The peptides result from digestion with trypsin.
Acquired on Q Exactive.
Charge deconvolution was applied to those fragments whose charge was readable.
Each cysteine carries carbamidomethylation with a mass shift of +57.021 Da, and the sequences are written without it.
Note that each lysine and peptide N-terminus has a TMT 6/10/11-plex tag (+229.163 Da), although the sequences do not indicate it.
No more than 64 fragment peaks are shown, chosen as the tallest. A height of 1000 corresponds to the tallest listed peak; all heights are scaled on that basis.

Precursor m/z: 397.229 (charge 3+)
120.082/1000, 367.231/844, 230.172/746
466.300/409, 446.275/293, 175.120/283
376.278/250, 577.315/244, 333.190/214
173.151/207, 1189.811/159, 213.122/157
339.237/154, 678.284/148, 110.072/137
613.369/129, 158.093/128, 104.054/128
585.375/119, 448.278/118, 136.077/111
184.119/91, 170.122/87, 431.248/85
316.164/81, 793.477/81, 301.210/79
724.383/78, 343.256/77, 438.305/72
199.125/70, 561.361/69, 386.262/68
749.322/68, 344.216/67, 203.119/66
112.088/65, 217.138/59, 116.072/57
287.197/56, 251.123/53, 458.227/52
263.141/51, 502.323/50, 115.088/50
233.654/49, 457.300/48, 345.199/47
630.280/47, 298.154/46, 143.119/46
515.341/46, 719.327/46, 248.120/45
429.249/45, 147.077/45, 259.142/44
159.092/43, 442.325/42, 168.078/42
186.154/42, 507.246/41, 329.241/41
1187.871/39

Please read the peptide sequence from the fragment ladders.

The precursor at m/z 397.229 with charge 3+ has a neutral mass of 1188.665 Da.

y ions: C-terminus first, starting mass water plus a proton (19.018):
y1 175.120: +156.102 = R
y3 333.190: +158.070 = tentatively A + S, or G + T, order unknown
y4 446.275: +113.085 = L/I
y5 577.315: +131.040 = M
y6 724.383: +147.068 = F
End of the y ladder to MH+: 465.29 = tentatively H + V, after taking off the terminal +229.16, order unknown

In the b series, reading runs from the N-terminus and begins at a proton (1.007):
b1 367.231: +366.224 = H with the terminal +229.16
b2 466.300: +99.069 = V
b3 613.369: +147.069 = F

Sequence with mass gaps: HVFML[158.070]R. L is written for L/I.

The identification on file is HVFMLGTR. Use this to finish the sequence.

158.070 = GT (calculated 158.069)
The whole peptide comes to 1188.664 Da, against 1188.665 measured.

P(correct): 0.99
Labelled peaks: 175.120 [y1+] | 333.190 [y3+] | 446.275 [y4+] | 577.315 [y5+] | 724.383 [y6+] | 367.231 [b1+] | 184.119 [b1++] | 466.300 [b2+] | 233.654 [b2++] | 613.369 [b3+] | 429.249 [b5++] | 158.093 [y1-NH3+] | 259.142 [y2-NH3+] | 316.164 [y3-NH3+] | 339.237 [a1+] | 438.305 [a2+] | 585.375 [a3+] | 104.054 [Imm-M] | 110.072 [Imm-H] | 112.088 [Imm-R-NH3] | 120.082 [Imm-F] | 230.172 [tag ion]